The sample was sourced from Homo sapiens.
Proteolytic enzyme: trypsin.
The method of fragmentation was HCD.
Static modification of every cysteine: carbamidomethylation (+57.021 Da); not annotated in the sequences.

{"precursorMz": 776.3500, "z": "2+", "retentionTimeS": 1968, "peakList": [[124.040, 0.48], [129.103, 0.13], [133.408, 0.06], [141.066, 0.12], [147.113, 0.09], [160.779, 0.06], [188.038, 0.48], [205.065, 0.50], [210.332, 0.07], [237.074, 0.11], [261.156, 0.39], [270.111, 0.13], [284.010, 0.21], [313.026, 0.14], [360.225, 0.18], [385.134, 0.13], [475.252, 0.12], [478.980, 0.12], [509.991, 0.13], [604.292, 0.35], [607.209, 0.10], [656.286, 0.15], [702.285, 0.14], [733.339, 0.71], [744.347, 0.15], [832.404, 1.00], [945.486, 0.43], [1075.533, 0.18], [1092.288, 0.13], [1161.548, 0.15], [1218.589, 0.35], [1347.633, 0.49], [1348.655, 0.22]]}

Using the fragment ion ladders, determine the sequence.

For the precursor at m/z 776.3500 in charge state 2+, the neutral mass is 1550.685 Da.

y series from the C-terminal end, starting value H2O + H+ (19.018):
y1 147.113: +128.095 = K
y2 261.156: +114.043 = N
y3 360.225: +99.069 = V
y4 475.252: +115.027 = D
y5 604.292: +129.040 = E
y6 733.339: +129.047 = E
y7 832.404: +99.065 = V
y8 945.486: +113.082 = L/I
y 1218.589: +273.103 = a gap, perhaps C(+57.02) + L/I, or S + W
y 1347.633: +129.044 = E
Gap from the last y ion to MH+: 204.06 = a gap, perhaps G + M(+15.99)

b ions, from the N-terminus, starting at a proton (1.007):
b2 205.065: +204.058 = a gap, perhaps G + M(+15.99)
b 607.209: +402.144 = an unassigned stretch

Result: [gap 204.058]E[gap 273.103]LVEEDVNK, incomplete where a mass is shown. I and L are not distinguished.

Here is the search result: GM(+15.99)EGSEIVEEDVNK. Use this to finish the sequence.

204.058: GM(+15.99), 204.057 by calculation
273.103: GSE, 273.096 by calculation
Calculated mass 1550.677 Da; observed 1550.685 Da.

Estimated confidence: 99%
Ions assigned: y1-18 at 129.103, b2-64 at 141.066, y1 at 147.113, b2 at 205.065, y2 at 261.156, b3-64 at 270.111, y3 at 360.225, y4 at 475.252, y5 at 604.292, b6 at 607.209, b7-64 at 656.286, b7-18 at 702.285, y6 at 733.339, p-64(2+) at 744.347, y7 at 832.404, y8 at 945.486, y11 at 1218.589, y12 at 1347.633